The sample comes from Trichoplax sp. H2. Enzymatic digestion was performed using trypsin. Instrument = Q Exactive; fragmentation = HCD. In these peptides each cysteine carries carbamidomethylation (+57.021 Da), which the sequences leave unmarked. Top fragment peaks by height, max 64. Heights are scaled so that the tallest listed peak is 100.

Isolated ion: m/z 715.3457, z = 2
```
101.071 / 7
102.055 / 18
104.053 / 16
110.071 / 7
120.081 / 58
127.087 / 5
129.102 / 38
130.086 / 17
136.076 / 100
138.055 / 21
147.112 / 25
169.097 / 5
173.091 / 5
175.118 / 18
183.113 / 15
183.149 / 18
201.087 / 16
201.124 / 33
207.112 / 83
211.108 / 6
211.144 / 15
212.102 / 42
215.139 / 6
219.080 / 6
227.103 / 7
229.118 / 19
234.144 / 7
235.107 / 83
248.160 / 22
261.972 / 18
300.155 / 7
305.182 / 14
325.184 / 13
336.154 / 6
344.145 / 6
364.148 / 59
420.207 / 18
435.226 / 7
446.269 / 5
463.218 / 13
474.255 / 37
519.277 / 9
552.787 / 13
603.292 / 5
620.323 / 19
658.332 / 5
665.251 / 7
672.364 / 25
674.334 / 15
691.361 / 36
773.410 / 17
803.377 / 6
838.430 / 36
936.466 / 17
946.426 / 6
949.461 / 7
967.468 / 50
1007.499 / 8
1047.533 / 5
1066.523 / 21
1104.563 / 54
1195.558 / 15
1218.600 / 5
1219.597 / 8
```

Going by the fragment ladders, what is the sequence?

The precursor at m/z 715.3457 with charge 2+ has a neutral mass of 1428.677 Da.

y series, C-terminal residue first, counted from water plus a proton (19.018):
y1 147.112: +128.094 = K
y2 234.144: +87.032 = S
y3 305.182: +71.038 = A
y4 420.207: +115.025 = D
y5 519.277: +99.070 = V
y6 620.323: +101.046 = T
y7 691.361: +71.038 = A
y8 838.430: +147.069 = F
y9 967.468: +129.038 = E
Subtracting the last y ion from MH+: 462.22 = an unassigned stretch

b ions read from the N-terminal end; the starting point is a proton (1.007):
b2 235.107: +234.100 = a gap (could be A + Y, or F + S, or H + P, in either order)
b3 364.148: +129.041 = E
b4 463.218: +99.070 = V

Putting the steps together: [234.100 Da]EVEFATVDASK. This is not a full sequence.

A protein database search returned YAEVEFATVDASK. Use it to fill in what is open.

YA weighs 234.100, for the gap of 234.100.
Peptide mass: 1428.677 Da (calculated).

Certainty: high, 99%
Ions assigned: [(147.112, "y1"), (234.144, "y2"), (305.182, "y3"), (420.207, "y4"), (519.277, "y5"), (620.323, "y6"), (691.361, "y7"), (838.430, "y8"), (967.468, "y9"), (235.107, "b2"), (364.148, "b3"), (463.218, "b4"), (129.102, "y1-H2O"), (130.086, "y1-NH3"), (603.292, "y6-NH3"), (674.334, "y7-NH3"), (949.461, "y9-H2O"), (207.112, "a2"), (336.154, "a3"), (435.226, "a4"), (173.091, "internal AT"), (183.113, "internal TV-H2O"), (201.087, "internal AE"), (201.124, "internal TV"), (211.108, "internal EV-H2O"), (229.118, "internal EV"), (300.155, "internal AEV"), (102.055, "Imm-E"), (120.081, "Imm-F"), (136.076, "Imm-Y")]
Probably mixed in: LPNPAYTPEISAR (2+, m/z 714.88): y1 175.118, b2 211.144, b3 325.184, y4 446.269, y6 672.364, y7 773.410, y10 1104.563, y11 1218.600